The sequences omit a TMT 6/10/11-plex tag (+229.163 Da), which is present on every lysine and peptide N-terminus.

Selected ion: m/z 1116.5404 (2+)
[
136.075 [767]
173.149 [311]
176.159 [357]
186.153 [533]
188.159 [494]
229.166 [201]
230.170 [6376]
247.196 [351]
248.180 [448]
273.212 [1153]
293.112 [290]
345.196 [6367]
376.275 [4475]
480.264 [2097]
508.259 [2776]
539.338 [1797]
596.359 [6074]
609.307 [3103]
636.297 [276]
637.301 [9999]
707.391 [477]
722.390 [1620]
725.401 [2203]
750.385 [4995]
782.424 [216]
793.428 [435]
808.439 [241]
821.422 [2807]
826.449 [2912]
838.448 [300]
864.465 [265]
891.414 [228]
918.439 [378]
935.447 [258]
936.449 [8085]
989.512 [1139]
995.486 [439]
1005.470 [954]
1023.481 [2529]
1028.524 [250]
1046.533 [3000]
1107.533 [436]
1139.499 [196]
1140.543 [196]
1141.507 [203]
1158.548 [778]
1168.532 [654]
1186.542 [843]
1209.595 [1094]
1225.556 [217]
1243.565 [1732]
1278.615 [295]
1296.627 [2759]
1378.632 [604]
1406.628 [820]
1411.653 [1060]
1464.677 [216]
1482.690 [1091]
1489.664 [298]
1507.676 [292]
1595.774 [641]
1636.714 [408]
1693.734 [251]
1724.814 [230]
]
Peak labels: {"y1": 376.275, "y2": 539.338, "y3": 596.359, "y4": 725.401, "y5": 826.449, "y6": 989.512, "y7": 1046.533, "y8": 1209.595, "y9": 1296.627, "y10": 1411.653, "y11": 1482.690, "y12": 1595.774, "y13": 1724.814, "b1": 345.196, "b2": 508.259, "b3": 637.301, "b4": 750.385, "b5": 821.422, "b6": 936.449, "b7": 1023.481, "b8": 1186.542, "b9": 1243.565, "b10": 1406.628, "b11": 1507.676, "b12": 1636.714, "b13": 1693.734, "y4-H2O": 707.391, "y5-H2O": 808.439, "y7-H2O": 1028.524, "y9-H2O": 1278.615, "y11-H2O": 1464.677, "y14-H2O(2+)": 935.447, "b6-H2O": 918.439, "b7-H2O": 1005.470, "b8-H2O": 1168.532, "b9-H2O": 1225.556, "b11-H2O": 1489.664, "a2": 480.264, "a3": 609.307, "a4": 722.390, "a5": 793.428, "a7": 995.486, "a8": 1158.548, "a10": 1378.632, "precursor-H2O(2+)": 1107.533, "YE internal": 293.112, "Imm-Y": 136.075, "tag ion": 230.170}
Candidates:
  DYELADSYGYTEGYK (99%)
Molecular formula: C96[13C]8H148N18[15N]2O34
Explained intensity: 94%
Backbone bonds with an ion: 14 of 14
Organism: Drosophila melanogaster
Order not fixed by the main ion series: none

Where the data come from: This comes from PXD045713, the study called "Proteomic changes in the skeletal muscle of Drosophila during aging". The sample comes from Drosophila melanogaster. Thoraces (50 per sample) homogenised in 8 M urea, LysC/trypsin digestion, TMT 10-plex labelling, pooled, basic pH reverse-phase fractionation, acidic pH C18 nanoLC-MS/MS on Orbitrap Fusion, data-dependent HCD. The sample: run type: fraction series; strain: w1118; material: thorax (skeletal muscle), male; mixed conditions: age 1 week and 8 weeks; fraction: 3. Cleaved with trypsin. Instrument and fragmentation method: Orbitrap Fusion, HCD.